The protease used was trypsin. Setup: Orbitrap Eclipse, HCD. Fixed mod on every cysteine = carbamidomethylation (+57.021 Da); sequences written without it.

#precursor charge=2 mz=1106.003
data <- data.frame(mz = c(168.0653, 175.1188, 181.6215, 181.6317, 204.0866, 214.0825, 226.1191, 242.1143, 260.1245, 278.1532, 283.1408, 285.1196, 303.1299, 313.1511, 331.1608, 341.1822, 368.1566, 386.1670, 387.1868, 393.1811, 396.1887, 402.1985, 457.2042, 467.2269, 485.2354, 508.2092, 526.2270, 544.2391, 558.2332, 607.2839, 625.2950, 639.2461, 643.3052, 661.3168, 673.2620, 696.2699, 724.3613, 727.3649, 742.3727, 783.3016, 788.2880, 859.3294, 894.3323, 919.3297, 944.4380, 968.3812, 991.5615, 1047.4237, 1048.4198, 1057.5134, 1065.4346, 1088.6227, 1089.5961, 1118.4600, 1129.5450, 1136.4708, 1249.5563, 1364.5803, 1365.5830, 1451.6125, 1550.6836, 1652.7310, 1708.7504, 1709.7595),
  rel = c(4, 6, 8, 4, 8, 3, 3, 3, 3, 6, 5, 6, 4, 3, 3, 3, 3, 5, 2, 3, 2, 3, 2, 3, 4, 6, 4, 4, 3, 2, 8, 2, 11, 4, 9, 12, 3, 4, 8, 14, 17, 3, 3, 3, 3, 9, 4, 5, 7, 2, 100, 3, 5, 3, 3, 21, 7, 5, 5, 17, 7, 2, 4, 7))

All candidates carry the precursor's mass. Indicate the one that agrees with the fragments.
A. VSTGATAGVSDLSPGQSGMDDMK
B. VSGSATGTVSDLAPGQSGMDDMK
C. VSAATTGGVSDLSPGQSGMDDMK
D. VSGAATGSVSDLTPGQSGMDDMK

Answer: B

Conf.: 0.99
Ion assignments: 226.1191 [b3-H2O]; 242.1143 [internal SAT-H2O]; 260.1245 [internal SAT]; 278.1532 [y2]; 283.1408 [internal PGQ]; 303.1299 [internal SGSA]; 313.1511 [b4-H2O]; 331.1608 [b4]; 387.1868 [internal SDLA]; 393.1811 [y3]; 402.1985 [b5]; 485.2354 [b6-H2O]; 508.2092 [y4]; 558.2332 [internal PGQSGM]; 639.2461 [y5]; 643.3052 [b8-H2O]; 661.3168 [b8]; 696.2699 [y6]; 742.3727 [b9-H2O]; 783.3016 [y7]; 894.3323 [y8-NH3]; 944.4380 [b11-H2O]; 968.3812 [y9]; 1047.4237 [y10-H2O]; 1048.4198 [y10-H2O isotope]; 1057.5134 [b12-H2O]; 1065.4346 [y10]; 1118.4600 [y11-H2O]; 1136.4708 [y11]; 1249.5563 [y12]; 1364.5803 [y13]; 1365.5830 [y13 isotope]; 1451.6125 [y14]; 1550.6836 [y15]; 1708.7504 [y17]